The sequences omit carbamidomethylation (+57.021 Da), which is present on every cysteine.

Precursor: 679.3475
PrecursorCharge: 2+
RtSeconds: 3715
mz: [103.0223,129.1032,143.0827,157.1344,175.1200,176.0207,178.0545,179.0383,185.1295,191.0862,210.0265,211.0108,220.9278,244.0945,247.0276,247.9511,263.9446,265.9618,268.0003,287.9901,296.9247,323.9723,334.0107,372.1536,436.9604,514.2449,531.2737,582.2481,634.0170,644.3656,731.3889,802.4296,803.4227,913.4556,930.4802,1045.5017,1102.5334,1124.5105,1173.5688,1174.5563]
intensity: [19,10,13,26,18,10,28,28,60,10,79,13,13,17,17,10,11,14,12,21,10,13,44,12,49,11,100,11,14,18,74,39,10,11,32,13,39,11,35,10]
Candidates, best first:
- IAAGDQASLPMQR, very strong, 99%
Mods: none
Calculated mass: 1356.6820 Da
Precursor mass error: -1.1 ppm
Intensity explained: 53%
Cleavages seen: 9 of 12
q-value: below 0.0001
Assigned peaks: 175.1200 y1; 531.2737 y4; 644.3656 y5; 731.3889 y6; 802.4296 y7; 930.4802 y8; 1045.5017 y9; 1102.5334 y10; 1173.5688 y11; 185.1295 b2; 514.2449 y4-NH3; 913.4556 y8-NH3; 157.1344 a2; 143.0827 int. AA; 244.0945 int. DQ; 372.1536 int. AGDQ

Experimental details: The digest was prepared with trypsin. Note that the instrument was Q Exactive.